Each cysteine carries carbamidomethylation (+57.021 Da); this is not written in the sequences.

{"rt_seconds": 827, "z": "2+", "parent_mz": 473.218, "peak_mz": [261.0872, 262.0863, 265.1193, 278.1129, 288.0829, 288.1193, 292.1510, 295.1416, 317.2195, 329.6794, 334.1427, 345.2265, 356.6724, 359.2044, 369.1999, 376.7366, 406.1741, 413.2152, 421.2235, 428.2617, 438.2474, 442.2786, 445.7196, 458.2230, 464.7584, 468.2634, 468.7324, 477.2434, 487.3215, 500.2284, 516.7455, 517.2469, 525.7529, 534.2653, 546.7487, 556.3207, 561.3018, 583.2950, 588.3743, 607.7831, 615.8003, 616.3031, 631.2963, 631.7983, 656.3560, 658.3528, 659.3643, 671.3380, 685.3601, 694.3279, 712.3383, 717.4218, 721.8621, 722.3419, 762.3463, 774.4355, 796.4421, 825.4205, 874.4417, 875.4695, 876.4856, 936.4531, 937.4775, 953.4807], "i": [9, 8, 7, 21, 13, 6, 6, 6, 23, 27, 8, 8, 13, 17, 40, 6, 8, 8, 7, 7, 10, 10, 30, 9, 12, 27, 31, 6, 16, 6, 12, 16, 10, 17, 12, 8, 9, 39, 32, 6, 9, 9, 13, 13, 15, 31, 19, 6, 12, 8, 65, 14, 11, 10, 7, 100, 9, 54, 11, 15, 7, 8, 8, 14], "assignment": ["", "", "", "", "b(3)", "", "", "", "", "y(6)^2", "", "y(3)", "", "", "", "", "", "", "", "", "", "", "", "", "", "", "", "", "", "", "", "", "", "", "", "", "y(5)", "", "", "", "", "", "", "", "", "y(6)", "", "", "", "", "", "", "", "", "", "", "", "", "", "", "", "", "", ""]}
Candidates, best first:
* DGDPTDGLR: 90%
Modifications: none
Molecular formula: C37H60N12O17
Matched intensity: 8%
Backbone bonds with an ion: 3 of 8
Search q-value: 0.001
Precursor neutral mass: 944.421 Da
Order not fixed by the main ion series: D1-D3, T5-D6, G7-R9

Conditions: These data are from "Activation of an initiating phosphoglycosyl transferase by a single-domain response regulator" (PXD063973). Derived from Myxococcus xanthus DK 1622. Digestion enzyme: trypsin. Spectra were recorded on Orbitrap Exploris 480 using HCD fragmentation.